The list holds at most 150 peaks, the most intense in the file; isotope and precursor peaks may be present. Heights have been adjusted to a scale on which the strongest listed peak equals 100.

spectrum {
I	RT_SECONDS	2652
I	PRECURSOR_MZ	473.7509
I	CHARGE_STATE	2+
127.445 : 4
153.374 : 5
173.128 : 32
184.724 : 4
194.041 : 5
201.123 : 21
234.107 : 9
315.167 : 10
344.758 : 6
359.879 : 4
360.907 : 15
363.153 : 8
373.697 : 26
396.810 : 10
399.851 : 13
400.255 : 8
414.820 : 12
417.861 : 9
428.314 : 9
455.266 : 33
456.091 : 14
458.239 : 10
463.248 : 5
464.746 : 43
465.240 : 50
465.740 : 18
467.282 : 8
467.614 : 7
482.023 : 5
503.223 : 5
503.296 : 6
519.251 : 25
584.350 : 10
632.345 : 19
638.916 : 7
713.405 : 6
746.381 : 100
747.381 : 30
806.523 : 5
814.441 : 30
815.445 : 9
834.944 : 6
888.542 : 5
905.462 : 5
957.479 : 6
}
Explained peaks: 173.13 [a2], 201.12 [b2], 234.11 [y2], 315.17 [b3], 363.15 [y3], 373.70 [y6^2+], 464.75 [p-H2O^2+], 465.24 [p-NH3^2+], 465.74 [p-NH3^2+ isotope], 519.25 [y4], 584.35 [b5], 632.35 [y5], 713.41 [b6], 746.38 [y6], 747.38 [y6 isotope], 814.44 [b7], 815.45 [b7 isotope]
Rank 1: SLNLRETN
Est. probability: 99%
PTMs: none
Precursor error: -0.8 ppm
Matched intensity: 66%
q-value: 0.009
Neutral mass: 945.487 Da

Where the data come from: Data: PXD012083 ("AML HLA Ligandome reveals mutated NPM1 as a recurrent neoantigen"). The sample was taken from Homo sapiens. Conditions of this sample: material: peripheral blood mononuclear cells; clinical group: acute myeloid leukemia; extract: HLA-bound peptides (immunoprecipitation). No protease digestion was performed before the peptides were measured. Fragmentation = CID.